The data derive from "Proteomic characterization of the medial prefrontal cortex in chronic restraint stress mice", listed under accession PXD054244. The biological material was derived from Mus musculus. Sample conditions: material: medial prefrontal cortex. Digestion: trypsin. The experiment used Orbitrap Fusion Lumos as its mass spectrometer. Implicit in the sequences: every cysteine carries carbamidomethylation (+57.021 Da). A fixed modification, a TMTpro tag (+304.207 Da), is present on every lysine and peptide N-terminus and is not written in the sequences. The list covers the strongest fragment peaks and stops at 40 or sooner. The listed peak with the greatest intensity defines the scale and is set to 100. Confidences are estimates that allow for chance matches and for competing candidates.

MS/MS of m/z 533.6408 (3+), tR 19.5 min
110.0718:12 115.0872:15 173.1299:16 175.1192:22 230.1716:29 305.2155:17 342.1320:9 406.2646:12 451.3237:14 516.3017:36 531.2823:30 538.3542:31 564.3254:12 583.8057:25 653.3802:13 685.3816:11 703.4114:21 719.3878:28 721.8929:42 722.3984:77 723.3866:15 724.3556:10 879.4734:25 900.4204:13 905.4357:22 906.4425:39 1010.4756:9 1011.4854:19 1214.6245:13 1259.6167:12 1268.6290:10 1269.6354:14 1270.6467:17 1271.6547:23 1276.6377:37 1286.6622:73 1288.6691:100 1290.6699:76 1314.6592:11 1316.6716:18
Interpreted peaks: 451.3237 -> y1 +K, 538.3542 -> y2 +S, 653.3802 -> y3 +D, 879.4734 -> y5 +PE, 406.2646 -> b1 +T, 564.3254 -> b3 +GT, 531.2823 -> b7^2, 703.4114 -> b4-NH3, 305.2155 -> cleaved tag
Hits:
1. TGTRPEDSK	very high, 99%
Molecular formula: C55[13C]14H117N15[15N]4O23
Precursor mass error: +5.3 ppm
Share of listed intensity explained: 17%
Stretches of unproven order: G2-T3, P5-E6